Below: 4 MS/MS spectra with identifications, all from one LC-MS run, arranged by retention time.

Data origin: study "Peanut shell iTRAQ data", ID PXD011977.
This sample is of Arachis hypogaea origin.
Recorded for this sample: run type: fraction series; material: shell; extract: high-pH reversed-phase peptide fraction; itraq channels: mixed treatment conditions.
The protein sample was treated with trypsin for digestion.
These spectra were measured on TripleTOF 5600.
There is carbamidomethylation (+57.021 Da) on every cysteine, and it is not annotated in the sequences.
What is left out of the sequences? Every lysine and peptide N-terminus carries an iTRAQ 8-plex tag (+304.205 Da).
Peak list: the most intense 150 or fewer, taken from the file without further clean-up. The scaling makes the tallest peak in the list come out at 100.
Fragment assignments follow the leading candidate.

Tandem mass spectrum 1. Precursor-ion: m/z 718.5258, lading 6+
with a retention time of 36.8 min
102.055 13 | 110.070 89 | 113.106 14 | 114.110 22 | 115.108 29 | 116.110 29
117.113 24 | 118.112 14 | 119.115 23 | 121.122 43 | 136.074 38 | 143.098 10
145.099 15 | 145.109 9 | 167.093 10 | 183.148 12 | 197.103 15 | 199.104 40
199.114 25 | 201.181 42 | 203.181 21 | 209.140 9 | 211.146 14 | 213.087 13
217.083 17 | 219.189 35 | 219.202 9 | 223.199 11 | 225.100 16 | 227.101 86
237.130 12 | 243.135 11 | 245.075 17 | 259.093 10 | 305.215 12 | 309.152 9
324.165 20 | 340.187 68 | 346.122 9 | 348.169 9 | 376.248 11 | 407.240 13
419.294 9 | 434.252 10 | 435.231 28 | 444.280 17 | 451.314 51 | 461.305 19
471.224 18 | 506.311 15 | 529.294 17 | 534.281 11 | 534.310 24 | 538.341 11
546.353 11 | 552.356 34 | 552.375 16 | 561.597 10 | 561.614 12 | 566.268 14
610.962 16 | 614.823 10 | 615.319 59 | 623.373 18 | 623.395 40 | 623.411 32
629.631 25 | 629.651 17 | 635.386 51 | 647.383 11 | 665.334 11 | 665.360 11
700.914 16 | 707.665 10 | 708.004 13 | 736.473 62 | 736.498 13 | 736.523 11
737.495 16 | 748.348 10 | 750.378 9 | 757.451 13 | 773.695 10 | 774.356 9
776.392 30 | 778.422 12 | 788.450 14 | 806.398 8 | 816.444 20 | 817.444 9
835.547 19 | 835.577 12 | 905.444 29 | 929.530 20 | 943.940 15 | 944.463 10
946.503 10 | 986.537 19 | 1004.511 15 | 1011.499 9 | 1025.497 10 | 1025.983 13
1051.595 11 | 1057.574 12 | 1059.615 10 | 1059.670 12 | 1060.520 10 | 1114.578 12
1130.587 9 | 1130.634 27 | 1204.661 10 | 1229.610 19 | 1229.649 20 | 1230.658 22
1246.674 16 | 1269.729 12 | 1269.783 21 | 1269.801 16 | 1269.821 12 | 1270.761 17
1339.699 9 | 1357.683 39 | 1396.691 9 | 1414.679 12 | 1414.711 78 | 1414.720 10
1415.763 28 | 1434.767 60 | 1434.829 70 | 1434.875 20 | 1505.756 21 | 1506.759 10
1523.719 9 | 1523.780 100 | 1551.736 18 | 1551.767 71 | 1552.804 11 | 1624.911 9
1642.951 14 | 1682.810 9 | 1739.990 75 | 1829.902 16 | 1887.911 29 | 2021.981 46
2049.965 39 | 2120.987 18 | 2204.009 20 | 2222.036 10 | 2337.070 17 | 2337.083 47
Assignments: y1 451.314 | y2 552.375 | y3 623.395 | y4 736.498 | y5 835.547 | y9 1269.783 | y9 2+ 635.386 | y10 2+ 700.914 | y11 2+ 757.451 | y12 1642.951 | y13 1739.990 | b1 461.305 | b4 816.444 | b5 929.530 | b6 986.537 | b7 1057.574 | b7 2+ 529.294 | b9 1229.649 | b9 2+ 615.319 | b10 1357.683 | b11 1414.711 | b12 1551.767 | b12 2+ 776.392 | b13 1682.810 | b13 3+ 561.614 | b14 1829.902 | b15 2+ 943.940 | b15 3+ 629.651 | b16 2049.965 | b16 2+ 1025.497 | b17 2120.987 | b17 3+ 707.665 | b18 2222.036 | b19 2337.083 | y12-H2O 1624.911 | y20-NH3 2+ 1230.658 | b10-H2O 1339.699 | b11-H2O 1396.691 | b18-H2O 2204.009 | a4 788.450 | a12 1523.780 | int. SHV 324.165 | int. PEL 340.187 | int. TDE 346.122 | int. PLSH 435.231 | int. PELM 471.224 | int. PLSHVL 647.383 | immonium E 102.055 | immonium H 110.070 | immonium Y 136.074 | tag reporter 113.106 | tag reporter 114.110 | tag reporter 115.108 | tag reporter 116.110 | tag reporter 117.113 | tag reporter 118.112 | tag reporter 119.115 | tag reporter 121.122 | b17 3+ M+1 708.004 | b4 M+1 817.444
Best hit: RPEEIGAGDQGHMFGYATDETPELMPLSHVLATK, almost certain
Mods: only the fixed ones
Calculated monoisotopic mass: 4305.1660 Da
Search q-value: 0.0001

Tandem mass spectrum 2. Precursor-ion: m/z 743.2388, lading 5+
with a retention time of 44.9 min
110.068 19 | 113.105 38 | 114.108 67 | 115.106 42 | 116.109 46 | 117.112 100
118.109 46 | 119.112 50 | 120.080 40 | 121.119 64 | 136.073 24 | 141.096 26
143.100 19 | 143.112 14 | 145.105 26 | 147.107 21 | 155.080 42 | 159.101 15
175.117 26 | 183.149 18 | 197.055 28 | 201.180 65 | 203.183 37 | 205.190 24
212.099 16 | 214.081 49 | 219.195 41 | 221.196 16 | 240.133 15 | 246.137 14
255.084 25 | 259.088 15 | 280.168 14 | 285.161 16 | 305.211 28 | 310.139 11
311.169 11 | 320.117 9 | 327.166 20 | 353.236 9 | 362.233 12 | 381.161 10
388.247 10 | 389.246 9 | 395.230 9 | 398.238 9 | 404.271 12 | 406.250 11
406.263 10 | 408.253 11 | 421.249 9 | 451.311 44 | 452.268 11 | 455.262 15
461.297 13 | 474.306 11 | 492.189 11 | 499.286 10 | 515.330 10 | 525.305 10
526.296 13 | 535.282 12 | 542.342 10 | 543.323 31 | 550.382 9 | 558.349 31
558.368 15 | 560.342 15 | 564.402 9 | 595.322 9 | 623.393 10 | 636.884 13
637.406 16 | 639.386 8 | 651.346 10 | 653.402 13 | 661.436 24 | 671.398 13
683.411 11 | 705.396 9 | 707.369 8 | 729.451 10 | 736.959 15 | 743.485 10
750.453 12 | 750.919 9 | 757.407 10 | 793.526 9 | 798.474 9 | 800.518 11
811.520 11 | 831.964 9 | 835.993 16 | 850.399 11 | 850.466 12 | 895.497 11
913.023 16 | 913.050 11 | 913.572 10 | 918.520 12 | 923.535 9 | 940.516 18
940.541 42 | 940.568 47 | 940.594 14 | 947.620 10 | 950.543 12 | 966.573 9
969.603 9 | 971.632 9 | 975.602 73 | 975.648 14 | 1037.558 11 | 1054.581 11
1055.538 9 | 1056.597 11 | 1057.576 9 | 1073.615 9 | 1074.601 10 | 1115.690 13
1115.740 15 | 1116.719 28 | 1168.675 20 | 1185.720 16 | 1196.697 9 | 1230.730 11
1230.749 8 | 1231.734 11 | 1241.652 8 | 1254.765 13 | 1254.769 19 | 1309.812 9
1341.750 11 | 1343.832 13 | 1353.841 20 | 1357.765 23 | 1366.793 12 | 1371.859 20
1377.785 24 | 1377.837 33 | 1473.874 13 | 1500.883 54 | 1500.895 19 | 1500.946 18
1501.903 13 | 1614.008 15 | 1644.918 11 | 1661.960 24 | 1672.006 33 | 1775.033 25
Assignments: y1 451.311 | y2 564.402 | y7 1115.740 | y7 2+ 558.368 | y8 1230.730 | y9 1377.837 | y12 1661.960 | y13 1775.033 | b1 406.263 | b2 543.323 | b3 975.602 | b7 1371.859 | b8 1500.895 | b9 1614.008 | b10 2+ 835.993 | b12 2+ 913.050 | b13 2+ 969.603 | y4-NH3 800.518 | y10-NH3 1473.874 | y10-H2O 2+ 736.959 | y12-NH3 1644.918 | b2-H2O 525.305 | b6-H2O 1254.769 | b7-H2O 1353.841 | b9-H2O 2+ 798.474 | a2 515.330 | a3 947.620 | int. ILGN 398.238 | immonium H 110.068 | tag ion 305.211 | tag reporter 113.105 | tag reporter 114.108 | tag reporter 115.106 | tag reporter 116.109 | tag reporter 117.112 | tag reporter 118.109 | tag reporter 119.112 | tag reporter 121.119 | y8 M+1 1231.734 | b8 M+1 1501.903
Best hit: THKPLSVELGPGILGNIFDGIQRPLK, almost certain
Mods: only the fixed ones
Calculated monoisotopic mass: 3711.1968 Da
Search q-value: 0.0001

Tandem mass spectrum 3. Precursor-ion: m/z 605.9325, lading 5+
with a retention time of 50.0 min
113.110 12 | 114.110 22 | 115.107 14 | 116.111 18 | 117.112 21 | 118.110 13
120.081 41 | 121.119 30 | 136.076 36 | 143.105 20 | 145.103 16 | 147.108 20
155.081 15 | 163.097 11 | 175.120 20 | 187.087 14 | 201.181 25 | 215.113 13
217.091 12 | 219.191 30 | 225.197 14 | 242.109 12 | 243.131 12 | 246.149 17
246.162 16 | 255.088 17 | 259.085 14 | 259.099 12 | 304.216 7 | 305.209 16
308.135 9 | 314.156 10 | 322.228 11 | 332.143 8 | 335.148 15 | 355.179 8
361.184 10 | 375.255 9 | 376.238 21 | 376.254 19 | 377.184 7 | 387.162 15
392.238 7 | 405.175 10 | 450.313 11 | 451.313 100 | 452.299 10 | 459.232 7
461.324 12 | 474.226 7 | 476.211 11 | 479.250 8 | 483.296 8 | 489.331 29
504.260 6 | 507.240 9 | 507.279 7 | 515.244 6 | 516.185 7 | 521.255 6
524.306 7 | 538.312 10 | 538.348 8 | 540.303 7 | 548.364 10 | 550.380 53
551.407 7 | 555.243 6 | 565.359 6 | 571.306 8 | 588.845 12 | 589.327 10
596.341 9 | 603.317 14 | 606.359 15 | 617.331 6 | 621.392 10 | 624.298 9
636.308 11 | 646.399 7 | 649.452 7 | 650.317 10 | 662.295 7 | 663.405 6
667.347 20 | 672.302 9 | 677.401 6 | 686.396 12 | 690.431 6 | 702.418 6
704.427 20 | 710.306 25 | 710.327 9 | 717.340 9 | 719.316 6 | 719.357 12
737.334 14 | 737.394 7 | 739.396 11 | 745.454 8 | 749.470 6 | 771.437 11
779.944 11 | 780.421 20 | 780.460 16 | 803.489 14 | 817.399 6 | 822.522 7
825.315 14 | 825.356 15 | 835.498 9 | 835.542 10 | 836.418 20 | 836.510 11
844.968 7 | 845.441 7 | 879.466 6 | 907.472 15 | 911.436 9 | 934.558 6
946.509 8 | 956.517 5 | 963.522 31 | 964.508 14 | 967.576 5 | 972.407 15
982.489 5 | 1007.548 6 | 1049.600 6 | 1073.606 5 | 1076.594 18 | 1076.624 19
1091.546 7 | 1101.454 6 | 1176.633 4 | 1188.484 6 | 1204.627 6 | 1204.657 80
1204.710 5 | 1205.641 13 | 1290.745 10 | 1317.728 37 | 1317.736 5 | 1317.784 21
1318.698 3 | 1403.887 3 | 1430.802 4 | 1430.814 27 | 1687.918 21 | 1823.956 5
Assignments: y1 451.313 | y2 550.380 | y3 649.452 | y5 835.498 | b5 963.522 | b6 1076.594 | b7 1204.657 | b8 1317.728 | b9 1430.814 | b10 2+ 779.944 | b11 1687.918 | b10-NH3 2+ 771.437 | b13-H2O 1823.956 | b14-NH3 2+ 956.517 | int. PGS 242.109 | int. PGSY 405.175 | immonium Y 136.076 | tag ion 305.209 | tag reporter 113.110 | tag reporter 114.110 | tag reporter 115.107 | tag reporter 116.111 | tag reporter 117.112 | tag reporter 118.110 | tag reporter 121.119
Best hit: MLREELQLLQEPGSYVGEVVK, almost certain
Mods: only the fixed ones
Calculated monoisotopic mass: 3024.6779 Da
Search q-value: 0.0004

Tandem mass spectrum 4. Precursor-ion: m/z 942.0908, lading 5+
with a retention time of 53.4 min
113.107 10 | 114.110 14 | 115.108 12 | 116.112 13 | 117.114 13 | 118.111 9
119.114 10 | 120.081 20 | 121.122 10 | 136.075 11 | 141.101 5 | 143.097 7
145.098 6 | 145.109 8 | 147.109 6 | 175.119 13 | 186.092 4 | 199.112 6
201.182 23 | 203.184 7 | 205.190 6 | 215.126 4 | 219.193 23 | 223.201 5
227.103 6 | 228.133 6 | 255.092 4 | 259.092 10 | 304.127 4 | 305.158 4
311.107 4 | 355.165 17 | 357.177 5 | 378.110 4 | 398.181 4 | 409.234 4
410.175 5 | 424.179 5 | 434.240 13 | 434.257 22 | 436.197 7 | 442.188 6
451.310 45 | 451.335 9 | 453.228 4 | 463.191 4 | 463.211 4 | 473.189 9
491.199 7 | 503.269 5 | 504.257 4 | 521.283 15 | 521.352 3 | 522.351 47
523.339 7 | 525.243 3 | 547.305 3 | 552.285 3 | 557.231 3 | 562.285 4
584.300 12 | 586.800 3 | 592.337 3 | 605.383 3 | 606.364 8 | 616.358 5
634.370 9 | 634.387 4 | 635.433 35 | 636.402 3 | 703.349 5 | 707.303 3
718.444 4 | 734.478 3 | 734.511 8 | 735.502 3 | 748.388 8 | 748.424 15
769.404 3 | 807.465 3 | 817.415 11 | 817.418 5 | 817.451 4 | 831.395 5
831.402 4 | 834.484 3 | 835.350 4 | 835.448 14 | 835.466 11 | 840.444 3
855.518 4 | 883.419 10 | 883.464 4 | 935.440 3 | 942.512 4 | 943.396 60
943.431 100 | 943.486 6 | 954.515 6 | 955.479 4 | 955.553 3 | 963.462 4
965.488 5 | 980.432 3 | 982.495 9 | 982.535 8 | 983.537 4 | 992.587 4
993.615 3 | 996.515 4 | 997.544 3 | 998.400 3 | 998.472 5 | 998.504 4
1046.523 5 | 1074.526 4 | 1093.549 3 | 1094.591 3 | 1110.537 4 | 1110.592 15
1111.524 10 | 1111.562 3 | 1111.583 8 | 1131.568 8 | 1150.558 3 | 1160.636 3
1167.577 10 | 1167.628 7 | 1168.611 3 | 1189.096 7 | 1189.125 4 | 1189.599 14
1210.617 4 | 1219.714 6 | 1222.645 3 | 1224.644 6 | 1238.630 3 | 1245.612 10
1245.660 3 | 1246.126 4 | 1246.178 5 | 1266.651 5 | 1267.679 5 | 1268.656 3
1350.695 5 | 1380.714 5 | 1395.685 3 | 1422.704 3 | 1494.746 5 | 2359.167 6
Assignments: y1 451.310 | y2 522.351 | y3 635.433 | y4 734.511 | y6 992.587 | y9 1219.714 | b1 434.257 | b2 521.283 | b3 634.370 | b4 748.424 | b5 835.448 | b6 982.495 | b7 1110.592 | b8 1167.577 | b9 1266.651 | b11 1494.746 | b15 2+ 1131.568 | b16 2+ 1189.096 | b17 2+ 1245.660 | b20 2+ 1422.704 | b2-H2O 503.269 | b3-H2O 616.358 | b5-H2O 817.451 | b6-NH3 965.488 | b7-NH3 1093.549 | b8-NH3 1150.558 | b16-H2O 2359.167 | a3 606.364 | a6 954.515 | int. GGI 228.133 | int. GGIE 357.177 | int. PEQS 442.188 | immonium Y 136.075 | tag reporter 113.107 | tag reporter 114.110 | tag reporter 115.108 | tag reporter 116.112 | tag reporter 117.114 | tag reporter 118.111 | tag reporter 119.114 | tag reporter 121.122 | b16 2+ M+1 1189.599
Best hit: ESINSFQGVLDGKYDDLPEQSFYM(+15.99)VGGIEEVIAK, highly likely
Mods: oxidation on M24
Calculated monoisotopic mass: 4705.4241 Da
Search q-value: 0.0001